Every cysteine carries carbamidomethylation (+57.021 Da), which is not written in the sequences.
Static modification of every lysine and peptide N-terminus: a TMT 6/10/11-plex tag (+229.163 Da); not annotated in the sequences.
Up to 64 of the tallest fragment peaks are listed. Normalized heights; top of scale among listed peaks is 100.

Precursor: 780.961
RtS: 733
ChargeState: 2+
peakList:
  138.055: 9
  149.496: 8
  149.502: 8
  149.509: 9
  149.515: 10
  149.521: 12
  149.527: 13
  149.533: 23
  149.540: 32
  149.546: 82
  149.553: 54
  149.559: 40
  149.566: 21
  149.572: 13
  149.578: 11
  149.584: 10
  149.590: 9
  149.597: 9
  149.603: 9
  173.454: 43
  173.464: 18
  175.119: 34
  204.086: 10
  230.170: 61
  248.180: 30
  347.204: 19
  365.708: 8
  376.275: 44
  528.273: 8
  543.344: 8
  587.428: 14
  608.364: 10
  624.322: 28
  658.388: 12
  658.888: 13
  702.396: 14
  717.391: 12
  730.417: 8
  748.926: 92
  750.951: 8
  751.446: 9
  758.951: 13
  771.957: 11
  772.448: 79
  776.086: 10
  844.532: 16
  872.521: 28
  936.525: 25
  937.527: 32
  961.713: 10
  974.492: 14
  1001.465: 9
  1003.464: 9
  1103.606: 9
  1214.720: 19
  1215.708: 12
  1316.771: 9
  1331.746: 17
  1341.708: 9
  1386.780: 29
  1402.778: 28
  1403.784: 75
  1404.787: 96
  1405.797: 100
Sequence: KQEQLETAR (almost certain)
Chemical formula: C61[13C]8H119N17[15N]2O21
Monoisotopic mass: 1559.9037 Da
Backbone bonds with an ion: 6 of 8
Source protein: Glycerol-3-phosphate dehydrogenase, mitochondrial (GPD2, P43304)
Organism: Homo sapiens
Order taken from the database: Q2-E3, Q4-L5
Peak labels: 175.119 y1 | 230.170 whole tag | 347.204 y3 | 543.344 b5++ | 587.428 b1 | 658.388 b7++ | 658.888 b7++ iso1 | 717.391 y6 | 771.957 parent-H2O++ | 772.448 parent-NH3++ | 844.532 b3 | 974.492 y8 | 1214.720 b6

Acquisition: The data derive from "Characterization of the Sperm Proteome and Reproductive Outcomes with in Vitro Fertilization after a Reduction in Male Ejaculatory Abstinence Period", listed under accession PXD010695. The biological material was derived from Homo sapiens. The sample: material: sperm from semen; clinical group: normal. Proteolytic enzyme: trypsin. The fragmentation method was HCD, and the measurements were made on Orbitrap Fusion.